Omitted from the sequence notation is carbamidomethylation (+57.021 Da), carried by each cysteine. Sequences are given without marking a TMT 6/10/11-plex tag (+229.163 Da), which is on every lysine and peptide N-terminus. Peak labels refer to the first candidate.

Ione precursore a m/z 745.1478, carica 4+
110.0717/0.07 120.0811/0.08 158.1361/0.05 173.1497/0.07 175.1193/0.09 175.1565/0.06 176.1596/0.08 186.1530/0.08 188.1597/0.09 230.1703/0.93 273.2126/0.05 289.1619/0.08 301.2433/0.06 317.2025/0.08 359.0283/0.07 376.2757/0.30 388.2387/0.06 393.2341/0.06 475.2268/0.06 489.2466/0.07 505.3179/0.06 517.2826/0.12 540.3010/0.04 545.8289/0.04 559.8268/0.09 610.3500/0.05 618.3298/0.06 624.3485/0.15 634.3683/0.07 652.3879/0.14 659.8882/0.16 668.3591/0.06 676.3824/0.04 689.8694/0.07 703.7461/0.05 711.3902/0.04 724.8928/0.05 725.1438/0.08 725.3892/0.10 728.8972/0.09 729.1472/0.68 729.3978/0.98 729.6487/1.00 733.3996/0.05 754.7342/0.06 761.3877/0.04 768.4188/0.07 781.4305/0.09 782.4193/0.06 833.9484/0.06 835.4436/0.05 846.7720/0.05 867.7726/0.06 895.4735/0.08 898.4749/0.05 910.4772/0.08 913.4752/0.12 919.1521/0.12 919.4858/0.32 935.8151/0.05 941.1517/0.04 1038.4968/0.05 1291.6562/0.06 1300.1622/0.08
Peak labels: y1 +K = 376.2757, y2 +E = 505.3179, y3 +F = 652.3879, y4 +E = 781.4305, y5 +E = 910.4772, y6^2 +K = 634.3683, b1 +S = 317.2025, b2 +A = 388.2387, b3 +E = 517.2826, b4 +T = 618.3298, b5 +E[Methyl] = 761.3877, b6^2 +K = 559.8268, b7^2 +E = 624.3485, b8^2 +M = 689.8694, b9^2 +A = 725.3892, p-CH4SO^4 = 729.1472, F immonium = 120.0811, intact tag = 230.1703, p-CH4SO^4 13C = 729.3978, p-CH4SO^4 13C2 = 729.6487
Interpretation: SAETE[Methyl]KEMANM[Oxidation]KEEFEK
Confidence in the match: probable
Modifications: methylation on E5 and oxidation on M11
Calculated monoisotopic mass: 2976.5596 Da
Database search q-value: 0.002
Stretches of unproven order: N10-M11

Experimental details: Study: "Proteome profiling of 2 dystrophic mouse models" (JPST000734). The sample comes from Mus musculus. Sample details: strain: C57BL/6 background; material: tibialis anterior muscle; health: mixed: healthy and Duchenne muscular dystrophy models; multiplexed genotypes: wild type, mdx, mdx52 (3 mice each); fraction: IEF fraction 68. enzyme=trypsin. For these measurements the instrument was Q Exactive and fragmentation was done by HCD.